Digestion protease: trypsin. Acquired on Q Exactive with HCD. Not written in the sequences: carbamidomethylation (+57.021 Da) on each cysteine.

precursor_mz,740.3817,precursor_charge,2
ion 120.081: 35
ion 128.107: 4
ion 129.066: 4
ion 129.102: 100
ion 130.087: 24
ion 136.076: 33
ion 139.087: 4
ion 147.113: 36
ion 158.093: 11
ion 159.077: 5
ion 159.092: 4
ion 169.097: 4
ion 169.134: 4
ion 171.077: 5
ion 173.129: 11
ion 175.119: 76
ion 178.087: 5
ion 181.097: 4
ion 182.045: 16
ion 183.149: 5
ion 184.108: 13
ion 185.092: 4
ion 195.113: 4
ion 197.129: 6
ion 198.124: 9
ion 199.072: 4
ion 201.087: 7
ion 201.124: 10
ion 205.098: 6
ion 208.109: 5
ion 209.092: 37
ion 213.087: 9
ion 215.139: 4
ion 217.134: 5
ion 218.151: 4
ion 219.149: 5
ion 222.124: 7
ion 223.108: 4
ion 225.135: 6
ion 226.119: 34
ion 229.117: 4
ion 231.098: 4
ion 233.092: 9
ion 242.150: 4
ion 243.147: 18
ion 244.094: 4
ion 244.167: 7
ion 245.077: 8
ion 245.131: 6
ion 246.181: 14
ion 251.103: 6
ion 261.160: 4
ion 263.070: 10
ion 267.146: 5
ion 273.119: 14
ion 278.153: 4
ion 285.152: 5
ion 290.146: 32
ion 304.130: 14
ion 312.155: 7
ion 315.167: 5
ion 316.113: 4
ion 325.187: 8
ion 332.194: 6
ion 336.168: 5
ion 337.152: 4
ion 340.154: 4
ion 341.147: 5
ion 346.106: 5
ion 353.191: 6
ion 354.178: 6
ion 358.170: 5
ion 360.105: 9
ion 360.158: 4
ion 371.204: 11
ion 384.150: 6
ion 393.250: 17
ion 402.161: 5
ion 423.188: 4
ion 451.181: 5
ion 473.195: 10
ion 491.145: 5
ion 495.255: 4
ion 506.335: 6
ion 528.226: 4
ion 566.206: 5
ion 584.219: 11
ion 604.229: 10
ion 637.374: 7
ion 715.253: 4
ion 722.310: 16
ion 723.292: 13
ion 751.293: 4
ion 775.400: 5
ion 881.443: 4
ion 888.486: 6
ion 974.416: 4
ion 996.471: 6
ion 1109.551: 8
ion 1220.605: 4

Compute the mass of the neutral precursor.
1478.749 Da; that is (m/z − 1.00728) times 2.

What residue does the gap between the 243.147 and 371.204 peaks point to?
For a gap of 128.057, the match is glutamine (Q), with residue mass 128.059.

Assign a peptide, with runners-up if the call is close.
1. NKQLDEDMLFVK, 99%

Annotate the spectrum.
y1 147.113
y2 246.181
y3 393.250
y4 506.335
y5 637.374
y7 881.443
y8 996.471
y9 1109.551
b2 243.147
b3 371.204
b8 974.416
y1-H2O 129.102
y1-NH3 130.087
b2-H2O 225.135
b2-NH3 226.119
b3-H2O 353.191
b3-NH3 354.178
internal-DED 360.105
internal-DML 360.158
internal-DEDM 491.145
F immonium 120.081

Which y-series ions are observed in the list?
y1, y2, y3, y4, y5, y7, y8 and y9.

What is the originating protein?
Large ribosomal subunit protein uL22 (rplV, Q73PM7), residues 66 to 77.